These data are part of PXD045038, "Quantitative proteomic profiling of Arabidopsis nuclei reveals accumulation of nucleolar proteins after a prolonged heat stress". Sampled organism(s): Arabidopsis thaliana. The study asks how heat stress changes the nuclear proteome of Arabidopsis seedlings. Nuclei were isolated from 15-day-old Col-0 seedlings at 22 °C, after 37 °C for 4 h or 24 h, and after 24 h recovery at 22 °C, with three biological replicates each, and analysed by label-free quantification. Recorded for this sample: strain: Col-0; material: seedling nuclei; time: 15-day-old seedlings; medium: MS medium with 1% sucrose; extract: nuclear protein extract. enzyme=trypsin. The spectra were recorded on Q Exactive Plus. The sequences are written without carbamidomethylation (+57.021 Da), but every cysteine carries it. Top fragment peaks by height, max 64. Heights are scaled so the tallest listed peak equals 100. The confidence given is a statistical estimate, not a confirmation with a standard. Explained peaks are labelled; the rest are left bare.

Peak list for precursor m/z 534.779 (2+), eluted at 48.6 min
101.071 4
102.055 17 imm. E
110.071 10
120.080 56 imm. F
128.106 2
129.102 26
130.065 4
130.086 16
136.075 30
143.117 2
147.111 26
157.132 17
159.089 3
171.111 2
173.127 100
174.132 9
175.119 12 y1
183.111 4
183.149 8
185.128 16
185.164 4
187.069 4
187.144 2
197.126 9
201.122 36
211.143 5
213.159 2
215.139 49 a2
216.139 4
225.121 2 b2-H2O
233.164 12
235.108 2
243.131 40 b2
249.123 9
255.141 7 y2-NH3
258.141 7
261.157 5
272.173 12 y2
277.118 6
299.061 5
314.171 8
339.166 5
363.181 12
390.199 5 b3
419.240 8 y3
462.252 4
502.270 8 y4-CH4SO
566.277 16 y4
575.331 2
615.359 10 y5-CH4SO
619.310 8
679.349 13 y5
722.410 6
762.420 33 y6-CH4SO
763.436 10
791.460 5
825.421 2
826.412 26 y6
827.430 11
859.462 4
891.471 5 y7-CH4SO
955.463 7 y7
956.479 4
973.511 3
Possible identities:
1. LEFLM[+15.9949]FPR, 98%
Calculated monoisotopic mass: 1067.5474 Da
Intensity explained: 41%
Backbone bonds with an ion: 7 of 7
Precursor neutral mass: 1067.543 Da
Order not fixed by the main ion series: none